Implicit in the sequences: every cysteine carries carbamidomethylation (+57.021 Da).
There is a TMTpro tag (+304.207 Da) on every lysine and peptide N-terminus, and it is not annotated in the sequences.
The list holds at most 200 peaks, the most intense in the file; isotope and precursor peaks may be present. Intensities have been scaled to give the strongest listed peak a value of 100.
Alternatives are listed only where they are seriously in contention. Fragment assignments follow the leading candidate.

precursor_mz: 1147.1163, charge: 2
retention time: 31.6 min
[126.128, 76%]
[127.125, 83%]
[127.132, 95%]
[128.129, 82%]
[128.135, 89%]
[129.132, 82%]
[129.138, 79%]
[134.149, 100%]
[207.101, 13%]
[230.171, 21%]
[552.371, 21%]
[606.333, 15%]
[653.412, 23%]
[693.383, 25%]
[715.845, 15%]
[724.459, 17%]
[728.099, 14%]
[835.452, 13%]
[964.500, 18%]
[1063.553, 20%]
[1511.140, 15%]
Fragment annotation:
mz,ion
552.37,y2 +TK
653.41,y3 +T
724.46,y4 +A
606.33,b3 +DSV
693.38,b4 +S
835.45,b6 +AA
964.50,b7 +E
1063.55,b8 +V
126.13,tag reporter
127.13,tag reporter
127.13,tag reporter
128.13,tag reporter
128.14,tag reporter
129.13,tag reporter
129.14,tag reporter
134.15,tag reporter
Proposed peptides:
  DSVSAAEVGTGQYATTK: 99%
Calculated mass: 2292.2095 Da | Error: +3.7 ppm | Matched intensity: 92% | Bonds covered: 8 of 16 | Stretches of unproven order: D1-V3, G9-Y13, T16-K17

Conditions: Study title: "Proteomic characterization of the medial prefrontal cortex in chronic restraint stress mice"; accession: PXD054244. Species sampled: Mus musculus. Sample details: material: medial prefrontal cortex. The peptides come from proteins digested with trypsin. The instrument was Orbitrap Fusion Lumos.